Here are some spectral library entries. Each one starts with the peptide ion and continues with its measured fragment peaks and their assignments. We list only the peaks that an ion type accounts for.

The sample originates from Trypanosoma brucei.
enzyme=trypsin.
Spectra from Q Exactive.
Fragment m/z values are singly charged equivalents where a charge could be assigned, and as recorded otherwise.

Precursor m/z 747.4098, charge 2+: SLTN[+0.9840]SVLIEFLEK
(173.1288 100) = a2
(891.5201 67) = y7
(201.1238 40) = b2
(778.4352 39) = y6
(665.3513 32) = y5
(536.3090 28) = y4
(1077.6218 23) = y9
(990.5881 22) = y8
(1293.6965 21) = y11
(1192.6521 15) = y10
(389.2402 12) = y3
(276.1558 12) = y2
(390.2022 12) = int. IEF
(258.1454 11) = y2-H2O
(217.0823 9) = int. TN[+0.9840]
(286.1031 9) = int. TN[+0.9840]S-H2O
(302.1719 8) = b3
(147.1131 7) = y1
(304.1135 6) = int. TN[+0.9840]S
(356.2200 6) = int. LIE
(284.1608 5) = b3-H2O
(585.2882 5) = b6-H2O
(486.2202 5) = b5-H2O
(243.1338 5) = int. IE
(227.1754 4) = int. LI
(399.1868 4) = b4-H2O
(129.1026 4) = y1-H2O
(130.0866 4) = y1-NH3
(215.1391 4) = int. LT
(417.1982 4) = b4
Reliability: almost certain, 99%

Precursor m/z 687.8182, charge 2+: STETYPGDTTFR
(793.3850 100) = y7
(136.0759 15) = imm(Y)
(175.1192 15) = y1
(956.4477 15) = y8
(401.1666 12) = b4-H2O
(524.2838 11) = y4
(1057.4873 10) = y9
(171.0768 10) = b2-H2O
(189.0872 10) = b2
(102.0555 10) = imm(E)
(300.1205 6) = b3-H2O
(161.0924 5) = a2
(158.0924 5) = y1-NH3
(419.1769 4) = b4
(696.3292 4) = y6
(564.2310 4) = b5-H2O
Reliability: highly likely, 90%

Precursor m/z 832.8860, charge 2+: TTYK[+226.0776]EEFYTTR
(945.4320 100) = y7
(1462.6667 59) = y9
(1299.6057 53) = y8
(816.3903 52) = y6
(136.0759 33) = imm(Y)
(687.3486 33) = y5
(540.2792 31) = y4
(377.2142 31) = y3
(175.1192 23) = y1
(276.1669 13) = y2
(647.2859 10) = int. YK[+226.0776]E
(518.2434 10) = int. YK[+226.0776]
(927.4197 10) = y7-H2O
(203.1028 9) = b2
(1444.6520 7) = y9-H2O
(120.0811 6) = imm(F)
(619.2908 5) = int. TYK[+226.0776]
Reliability: highly likely, 90%